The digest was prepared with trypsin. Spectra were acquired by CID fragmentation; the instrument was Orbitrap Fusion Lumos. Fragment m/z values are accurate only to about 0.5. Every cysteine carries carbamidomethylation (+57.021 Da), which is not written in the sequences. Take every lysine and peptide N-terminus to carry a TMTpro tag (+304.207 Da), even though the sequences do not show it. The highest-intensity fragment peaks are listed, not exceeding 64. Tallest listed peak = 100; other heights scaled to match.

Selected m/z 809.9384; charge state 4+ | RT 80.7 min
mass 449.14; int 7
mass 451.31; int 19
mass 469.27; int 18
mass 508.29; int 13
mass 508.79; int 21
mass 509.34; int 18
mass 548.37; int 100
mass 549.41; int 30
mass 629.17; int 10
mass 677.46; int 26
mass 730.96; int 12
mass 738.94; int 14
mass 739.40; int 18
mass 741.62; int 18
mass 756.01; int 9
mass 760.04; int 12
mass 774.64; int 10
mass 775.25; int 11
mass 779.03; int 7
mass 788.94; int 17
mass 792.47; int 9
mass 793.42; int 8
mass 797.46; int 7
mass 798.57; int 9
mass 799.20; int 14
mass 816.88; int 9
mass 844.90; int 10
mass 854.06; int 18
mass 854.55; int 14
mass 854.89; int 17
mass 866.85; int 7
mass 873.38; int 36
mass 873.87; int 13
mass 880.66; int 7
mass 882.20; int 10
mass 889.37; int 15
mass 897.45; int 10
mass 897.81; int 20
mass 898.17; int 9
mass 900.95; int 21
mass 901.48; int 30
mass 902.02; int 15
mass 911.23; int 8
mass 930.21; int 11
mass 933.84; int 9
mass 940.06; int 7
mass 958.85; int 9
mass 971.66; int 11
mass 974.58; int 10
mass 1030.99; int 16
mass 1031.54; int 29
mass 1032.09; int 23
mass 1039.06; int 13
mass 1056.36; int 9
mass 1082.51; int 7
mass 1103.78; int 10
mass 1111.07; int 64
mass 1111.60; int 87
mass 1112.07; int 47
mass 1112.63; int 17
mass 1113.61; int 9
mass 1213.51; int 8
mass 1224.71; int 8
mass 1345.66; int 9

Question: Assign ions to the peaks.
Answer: {"451.31": "y1 +K", "548.37": "y2 +P", "677.46": "y3 +E", "760.04": "y16^3", "738.94": "b10^2", "844.90": "b12^2 +PN", "901.48": "b13^2 +I", "974.58": "b14^2 +F", "1031.54": "b15^2 +L", "1111.07": "b16^2 +C", "1345.66": "b20^2", "549.41": "y2+i"}

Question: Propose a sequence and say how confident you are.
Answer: SLVQNNCLSRPNIFLCPEIEPK 0.99

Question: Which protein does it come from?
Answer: SWI/SNF complex subunit SMARCC2 (SMARCC2, Q8TAQ2), residues 130 to 151.

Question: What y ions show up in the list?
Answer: y1, y2, y3 and y16.